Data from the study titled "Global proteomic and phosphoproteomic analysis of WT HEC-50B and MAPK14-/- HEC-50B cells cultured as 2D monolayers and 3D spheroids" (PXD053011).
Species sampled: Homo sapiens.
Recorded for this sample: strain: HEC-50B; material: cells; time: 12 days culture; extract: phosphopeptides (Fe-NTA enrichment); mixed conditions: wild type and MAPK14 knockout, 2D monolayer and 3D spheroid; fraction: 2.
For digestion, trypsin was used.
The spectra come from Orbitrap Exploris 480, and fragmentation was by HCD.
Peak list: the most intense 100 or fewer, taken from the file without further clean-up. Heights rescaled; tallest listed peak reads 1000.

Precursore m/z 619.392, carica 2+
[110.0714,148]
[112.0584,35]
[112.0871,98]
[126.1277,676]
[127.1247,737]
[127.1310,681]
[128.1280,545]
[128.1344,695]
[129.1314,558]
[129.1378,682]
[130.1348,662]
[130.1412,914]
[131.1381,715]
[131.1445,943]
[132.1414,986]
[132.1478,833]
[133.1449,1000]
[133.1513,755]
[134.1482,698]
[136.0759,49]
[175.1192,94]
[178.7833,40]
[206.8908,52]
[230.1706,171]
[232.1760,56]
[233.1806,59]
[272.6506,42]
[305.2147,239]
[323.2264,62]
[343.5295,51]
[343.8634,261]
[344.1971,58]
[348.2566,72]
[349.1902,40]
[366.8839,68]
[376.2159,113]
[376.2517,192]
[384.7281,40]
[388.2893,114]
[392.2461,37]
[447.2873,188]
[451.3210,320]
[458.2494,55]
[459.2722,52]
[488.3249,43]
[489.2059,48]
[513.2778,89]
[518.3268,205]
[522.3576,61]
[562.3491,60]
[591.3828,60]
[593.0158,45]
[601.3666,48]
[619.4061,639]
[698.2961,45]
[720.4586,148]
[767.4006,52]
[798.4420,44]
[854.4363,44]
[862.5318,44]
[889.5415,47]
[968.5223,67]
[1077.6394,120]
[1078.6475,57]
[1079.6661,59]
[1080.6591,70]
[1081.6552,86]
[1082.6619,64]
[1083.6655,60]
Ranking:
- (+304.21)-AAATPAK(+304.21), probable
Modified residues: a TMTpro tag on the N-terminus and a TMTpro tag on K7
Formula: C43[13C]14H98N10[15N]4O15
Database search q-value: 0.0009
Protein: Nucleolin (NCL, P19338)
Location: 89-95
Protein's organism: Homo sapiens
Annotation: 126.1277 [reporter], 127.1247 [reporter], 127.1310 [reporter], 128.1280 [reporter], 128.1344 [reporter], 129.1314 [reporter], 129.1378 [reporter], 130.1348 [reporter], 130.1412 [reporter], 131.1381 [reporter], 131.1445 [reporter], 132.1414 [reporter], 132.1478 [reporter], 133.1449 [reporter], 133.1513 [reporter], 134.1482 [reporter], 305.2147 [whole tag], 348.2566 [a1], 376.2517 [b1], 447.2873 [b2], 451.3210 [y1], 518.3268 [b3], 522.3576 [y2], 601.3666 [b4-H2O], 720.4586 [y4], 862.5318 [y6]